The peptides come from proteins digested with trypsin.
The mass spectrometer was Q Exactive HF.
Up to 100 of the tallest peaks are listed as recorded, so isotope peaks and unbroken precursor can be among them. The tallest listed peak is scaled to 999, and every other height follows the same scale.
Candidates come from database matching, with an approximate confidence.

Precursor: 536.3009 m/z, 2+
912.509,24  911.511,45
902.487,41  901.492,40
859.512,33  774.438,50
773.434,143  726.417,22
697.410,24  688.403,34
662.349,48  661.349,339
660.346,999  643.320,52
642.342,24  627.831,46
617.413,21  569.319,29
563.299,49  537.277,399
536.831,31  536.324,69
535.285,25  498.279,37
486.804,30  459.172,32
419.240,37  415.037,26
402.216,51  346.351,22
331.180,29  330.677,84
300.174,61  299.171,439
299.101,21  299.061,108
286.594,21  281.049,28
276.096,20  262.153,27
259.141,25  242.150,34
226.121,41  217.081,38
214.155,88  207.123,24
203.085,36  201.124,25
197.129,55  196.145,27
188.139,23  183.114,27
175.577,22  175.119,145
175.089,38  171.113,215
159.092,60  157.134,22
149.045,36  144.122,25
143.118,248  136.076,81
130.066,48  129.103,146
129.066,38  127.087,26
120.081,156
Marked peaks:
ion	m/z
F immonium	120.081
a(2)	143.118
a(2) 13C	144.122
b(2)	171.113
y(1)	175.119
IQ-CO internal	214.155
IQ internal	242.150
b(3)	299.171
b(3) 13C	300.174
y(6)(2+)	330.677
y(6)(2+) 13C	331.180
y(3)-NH3	402.216
y(3)	419.240
y(5)	563.299
y(6)-H2O	642.342
y(6)-NH3	643.320
y(6)	660.346
y(6) 13C	661.349
y(6) 13C2	662.349
y(7)	773.434
y(7) 13C	774.438
y(8)	901.492
Proposed sequence: GIQIPGSPFR (confident, 99%)
Elemental formula: C49H78N14O13; Monoisotopic mass: 1070.5873 Da; Intensity explained: 62%; Neutral mass: 1070.587 Da; Order taken from the database: G1-I2, G6-S7, P8-F9